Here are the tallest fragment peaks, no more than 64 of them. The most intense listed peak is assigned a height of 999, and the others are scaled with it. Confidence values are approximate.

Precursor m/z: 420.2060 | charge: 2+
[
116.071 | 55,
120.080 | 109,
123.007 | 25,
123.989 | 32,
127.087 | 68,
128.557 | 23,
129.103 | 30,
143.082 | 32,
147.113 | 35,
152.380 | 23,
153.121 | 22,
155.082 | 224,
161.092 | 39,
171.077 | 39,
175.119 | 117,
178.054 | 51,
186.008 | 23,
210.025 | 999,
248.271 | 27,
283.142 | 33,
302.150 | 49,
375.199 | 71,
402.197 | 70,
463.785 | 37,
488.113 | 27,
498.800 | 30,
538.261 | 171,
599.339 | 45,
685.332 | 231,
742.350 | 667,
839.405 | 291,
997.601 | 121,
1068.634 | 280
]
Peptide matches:
1. PGFYAER, probability 0.99
PTMs: none
Elemental formula: C39H54N10O11
Error: +0.1 ppm
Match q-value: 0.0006
Protein: Phosphatidylinositol 4-phosphate 5-kinase type-1 alpha (PIP5K1A, Q99755)
Residues: 434-440
Organism: Homo sapiens
Identified fragments: 120.080 is immonium F | 127.087 is a2 | 155.082 is b2 | 175.119 is y1 | 302.150 is b3 | 375.199 is y3 | 538.261 is y4 | 685.332 is y5 | 742.350 is y6 | 839.405 is precursor

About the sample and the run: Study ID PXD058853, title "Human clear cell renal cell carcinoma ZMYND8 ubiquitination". The sample was obtained from Homo sapiens. Experimental condition: strain: HEK293T; material: cell lysate immunoprecipitate; genotype: overexpression of tagged ZMYND8, ubiquitin and SPOP. Digest: trypsin. What were the spectra measured on? LTQ Orbitrap Elite. The software merged each recognised isotope cluster into one peak at charge 1.